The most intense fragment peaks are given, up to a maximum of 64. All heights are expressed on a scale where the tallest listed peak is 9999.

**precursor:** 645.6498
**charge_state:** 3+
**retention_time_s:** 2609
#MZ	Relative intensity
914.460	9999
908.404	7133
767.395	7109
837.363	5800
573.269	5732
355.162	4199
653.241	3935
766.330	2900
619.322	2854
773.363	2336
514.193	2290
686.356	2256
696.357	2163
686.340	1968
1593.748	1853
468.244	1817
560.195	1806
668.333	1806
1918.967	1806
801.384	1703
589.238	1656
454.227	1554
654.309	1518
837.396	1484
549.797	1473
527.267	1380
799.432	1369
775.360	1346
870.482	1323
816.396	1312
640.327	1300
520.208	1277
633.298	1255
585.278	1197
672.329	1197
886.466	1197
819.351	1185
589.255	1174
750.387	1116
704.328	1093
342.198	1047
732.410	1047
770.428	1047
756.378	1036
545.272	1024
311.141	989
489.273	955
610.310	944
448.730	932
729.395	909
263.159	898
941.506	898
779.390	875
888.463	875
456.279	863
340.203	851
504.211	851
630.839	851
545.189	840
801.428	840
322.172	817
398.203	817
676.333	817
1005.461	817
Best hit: VEIPQEAFIAALKM[+15.9949]DED 99%
Formula: C85H135N19O30S
Precursor error: -3.5 ppm
Bonds covered: 8 of 16
Residues the ladder does not order: V1-I3, P4-E6, K13-D17
Fragment assignments: b3 at 342.198, int. PQE at 355.162, int. EIPQ at 468.244, int. KM[+15.9949]DE at 520.208, int. PQEAF at 573.269, y5 at 653.241, int. PQEAFI at 686.356, b6 at 696.357, y6 at 766.330, b7 at 767.395, y7-CH4SO at 773.363, y7-H2O at 819.351, y7 at 837.363, a8 at 886.466, y8 at 908.404, b8 at 914.460, y14 at 1593.748

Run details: The sample was sourced from Caulobacter vibrioides NA1000. Sample conditions: strain: NA1000; material: whole cells. Protease used: trypsin. The instrument used was timsTOF Pro.